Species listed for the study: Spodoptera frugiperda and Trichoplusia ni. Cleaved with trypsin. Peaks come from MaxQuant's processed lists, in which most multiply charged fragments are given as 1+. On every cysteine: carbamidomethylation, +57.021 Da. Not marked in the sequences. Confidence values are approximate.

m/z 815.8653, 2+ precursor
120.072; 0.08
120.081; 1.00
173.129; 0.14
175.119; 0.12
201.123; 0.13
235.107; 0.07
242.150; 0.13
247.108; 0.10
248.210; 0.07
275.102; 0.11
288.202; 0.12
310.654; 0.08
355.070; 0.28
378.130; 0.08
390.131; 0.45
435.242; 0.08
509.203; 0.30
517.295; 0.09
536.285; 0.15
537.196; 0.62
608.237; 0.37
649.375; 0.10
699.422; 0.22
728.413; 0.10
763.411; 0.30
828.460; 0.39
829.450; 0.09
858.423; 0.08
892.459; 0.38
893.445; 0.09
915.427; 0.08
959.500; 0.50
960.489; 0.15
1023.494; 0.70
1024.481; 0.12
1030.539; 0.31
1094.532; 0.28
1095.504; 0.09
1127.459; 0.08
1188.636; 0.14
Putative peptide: [Gln->pyro-Glu]-QYDFAMENLTM[Oxidation]IR (almost certain, 99%)
Calculated mass: 1629.7167 Da
Precursor mass error: -0.4 ppm
Backbone bonds with an ion: 11 of 12
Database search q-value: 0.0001
Taxon: Trichoplusia ni
Stretches of unproven order: Q1-Y2
Matched peaks: F immonium at 120.08; y8+ at 1023.49; b4+ at 537.20; y8-CH4SO+ at 959.50; b3+ at 390.13; y7-CH4SO+ at 828.46; y7+ at 892.46; b5+ at 608.24; y9-CH4SO+ at 1030.54; a4+ at 509.20; y6+ at 763.41; y9+ at 1094.53; y4+ at 536.29; y2+ at 288.20; y1+ at 175.12; b2+ at 275.10; a2+ at 247.11; y5+ at 649.38; y3+ at 435.24